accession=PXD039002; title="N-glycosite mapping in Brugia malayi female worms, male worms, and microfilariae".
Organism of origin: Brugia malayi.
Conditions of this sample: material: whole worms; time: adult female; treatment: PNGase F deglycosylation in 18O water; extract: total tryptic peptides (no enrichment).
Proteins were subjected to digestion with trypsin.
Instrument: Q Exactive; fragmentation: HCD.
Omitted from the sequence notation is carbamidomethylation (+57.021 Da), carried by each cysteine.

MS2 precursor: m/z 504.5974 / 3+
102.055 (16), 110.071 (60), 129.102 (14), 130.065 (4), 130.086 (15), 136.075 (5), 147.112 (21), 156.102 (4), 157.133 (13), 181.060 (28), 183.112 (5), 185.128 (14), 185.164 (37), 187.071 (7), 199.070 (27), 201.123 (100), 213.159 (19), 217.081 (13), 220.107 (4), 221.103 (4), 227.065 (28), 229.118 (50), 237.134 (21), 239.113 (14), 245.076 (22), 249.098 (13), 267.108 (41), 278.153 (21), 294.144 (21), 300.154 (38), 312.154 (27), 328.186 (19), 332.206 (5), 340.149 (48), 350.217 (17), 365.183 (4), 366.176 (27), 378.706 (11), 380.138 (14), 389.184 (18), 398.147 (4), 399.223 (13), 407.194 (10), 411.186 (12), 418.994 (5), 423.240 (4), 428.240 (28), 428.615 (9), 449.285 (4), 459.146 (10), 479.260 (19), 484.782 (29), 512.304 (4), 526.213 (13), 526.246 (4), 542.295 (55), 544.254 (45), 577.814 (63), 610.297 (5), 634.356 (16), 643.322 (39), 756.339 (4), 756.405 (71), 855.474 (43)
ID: EDLADIVIVHEMK [confident, 99%]
Mods: none; Elemental formula: C66H110N16O22S; Calculated monoisotopic mass: 1510.7701 Da; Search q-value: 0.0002; Organism: Brugia malayi; Measured neutral mass: 1510.770 Da
Fragment annotation: internal-DL-CO at 201.123 | y6 at 756.405 | y10++ at 577.814 | imm(H) at 110.071 | y9++ at 542.295 | internal-DL at 229.118 | b3-H2O at 340.149 | y4 at 544.254 | y7 at 855.474 | internal-HE at 267.108 | y5 at 643.322 | internal-DLA at 300.154 | internal-IV-CO at 185.164 | y8++ at 484.782 | y7++ at 428.240 | b2-H2O at 227.065 | internal-VHE at 366.176 | b2 at 245.076 | y2 at 278.153 | y1 at 147.112 | internal-VH at 237.134 | internal-IV at 213.159 | internal-DIV at 328.186 | internal-IVHE at 479.260 | y3-H2O at 389.184 | internal-IVH at 350.217 | y11++ at 634.356 | a1 at 102.055 | y1-NH3 at 130.086 | internal-HE-CO at 239.113 | internal-HEM-H2O at 380.138 | y1-H2O at 129.102 | internal-LA at 185.128 | internal-ADIV at 399.223 | internal-HE-H2O at 249.098 | internal-LA-CO at 157.133 | b5-H2O at 526.213 | a2 at 217.081 | b4-H2O at 411.186 | y6++ at 378.706 | y3 at 407.194 | internal-AD at 187.071 | y4-H2O at 526.246 | y11+++ at 423.240 | internal-VIVH at 449.285 | internal-HEM at 398.147